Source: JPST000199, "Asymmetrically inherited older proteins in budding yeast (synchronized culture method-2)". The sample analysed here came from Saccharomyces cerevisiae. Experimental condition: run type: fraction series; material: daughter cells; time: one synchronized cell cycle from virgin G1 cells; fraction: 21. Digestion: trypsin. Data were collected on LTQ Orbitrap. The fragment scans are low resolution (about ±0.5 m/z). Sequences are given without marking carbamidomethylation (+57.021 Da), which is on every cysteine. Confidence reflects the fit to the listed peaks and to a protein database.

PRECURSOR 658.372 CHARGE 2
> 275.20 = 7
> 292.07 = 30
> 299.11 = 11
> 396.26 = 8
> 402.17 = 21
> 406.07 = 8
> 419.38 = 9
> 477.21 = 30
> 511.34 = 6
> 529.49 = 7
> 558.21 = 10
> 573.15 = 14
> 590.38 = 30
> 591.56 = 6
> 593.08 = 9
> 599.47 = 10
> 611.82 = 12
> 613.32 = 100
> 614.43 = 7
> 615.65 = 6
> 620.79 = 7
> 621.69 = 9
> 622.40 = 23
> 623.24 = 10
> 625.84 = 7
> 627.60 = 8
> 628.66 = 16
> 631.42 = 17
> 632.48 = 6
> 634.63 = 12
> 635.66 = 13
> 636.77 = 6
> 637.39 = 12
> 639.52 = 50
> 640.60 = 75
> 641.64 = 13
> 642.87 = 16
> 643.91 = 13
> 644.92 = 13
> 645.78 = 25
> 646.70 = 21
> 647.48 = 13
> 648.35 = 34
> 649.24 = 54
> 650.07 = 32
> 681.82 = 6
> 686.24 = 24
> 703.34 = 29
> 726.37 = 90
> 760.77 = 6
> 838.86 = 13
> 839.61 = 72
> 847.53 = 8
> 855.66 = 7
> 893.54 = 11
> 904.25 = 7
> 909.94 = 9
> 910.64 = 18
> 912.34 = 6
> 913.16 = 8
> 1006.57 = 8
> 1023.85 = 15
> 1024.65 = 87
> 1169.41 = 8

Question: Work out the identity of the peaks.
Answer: 275.20: b2-NH3 | 292.07: b2 | 299.11: y2-NH3 | 406.07: b3 | 477.21: b4 | 573.15: b5-NH3 | 590.38: b5 | 591.56: b5 iso1 | 613.32: y5 | 614.43: y5 iso1 | 649.24: precursor-H2O++ | 686.24: b6-NH3 | 703.34: b6 | 726.37: y6 | 839.61: y7 | 893.54: y8-NH3 | 910.64: y8 | 1006.57: y9-H2O | 1024.65: y9

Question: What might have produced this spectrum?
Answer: YQNAIIPSLYK(+6)
Conf.: 99%
Close rivals: none close

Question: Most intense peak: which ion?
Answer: Peak m/z 613.32 -> y5: the last 5 residues (PSLYK), charge 1+.

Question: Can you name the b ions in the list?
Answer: b2, b3, b4, b5 and b6.

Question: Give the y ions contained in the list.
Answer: y5, y6, y7, y8 and y9.

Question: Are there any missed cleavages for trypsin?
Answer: No site was missed.